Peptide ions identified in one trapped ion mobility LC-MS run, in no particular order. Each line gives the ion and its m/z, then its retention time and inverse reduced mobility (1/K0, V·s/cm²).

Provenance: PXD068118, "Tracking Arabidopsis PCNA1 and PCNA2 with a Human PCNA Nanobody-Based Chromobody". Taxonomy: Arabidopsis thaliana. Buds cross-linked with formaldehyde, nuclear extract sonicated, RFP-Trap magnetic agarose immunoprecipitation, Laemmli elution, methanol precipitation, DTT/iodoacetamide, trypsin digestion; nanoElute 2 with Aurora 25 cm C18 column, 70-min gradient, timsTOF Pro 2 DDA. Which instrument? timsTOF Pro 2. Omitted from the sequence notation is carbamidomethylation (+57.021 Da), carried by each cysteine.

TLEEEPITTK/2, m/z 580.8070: 19.7 min, 1/K0 0.882
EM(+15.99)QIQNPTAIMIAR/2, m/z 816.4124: 46.5 min, 1/K0 1.025
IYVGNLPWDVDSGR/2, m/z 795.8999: 62.6 min, 1/K0 1.029
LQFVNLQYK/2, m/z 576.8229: 48.7 min, 1/K0 0.889
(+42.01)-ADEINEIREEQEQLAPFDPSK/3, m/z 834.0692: 66.3 min, 1/K0 0.991
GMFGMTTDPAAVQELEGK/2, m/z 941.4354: 62.5 min, 1/K0 1.115
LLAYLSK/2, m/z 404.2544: 32.5 min, 1/K0 0.755
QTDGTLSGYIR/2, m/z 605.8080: 29.2 min, 1/K0 0.911
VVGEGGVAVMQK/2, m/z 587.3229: 22.5 min, 1/K0 0.899
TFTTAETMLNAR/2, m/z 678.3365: 39.6 min, 1/K0 0.950
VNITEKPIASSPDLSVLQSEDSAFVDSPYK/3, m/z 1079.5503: 65.3 min, 1/K0 1.115
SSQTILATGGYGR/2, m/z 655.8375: 25.8 min, 1/K0 0.895
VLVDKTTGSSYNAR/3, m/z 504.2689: 14.3 min, 1/K0 0.794
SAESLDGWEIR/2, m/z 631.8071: 44.0 min, 1/K0 0.910
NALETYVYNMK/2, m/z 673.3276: 45.6 min, 1/K0 0.968
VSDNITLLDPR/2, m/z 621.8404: 45.1 min, 1/K0 0.934
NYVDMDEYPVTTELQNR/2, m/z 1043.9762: 49.8 min, 1/K0 1.158
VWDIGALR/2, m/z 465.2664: 49.8 min, 1/K0 0.804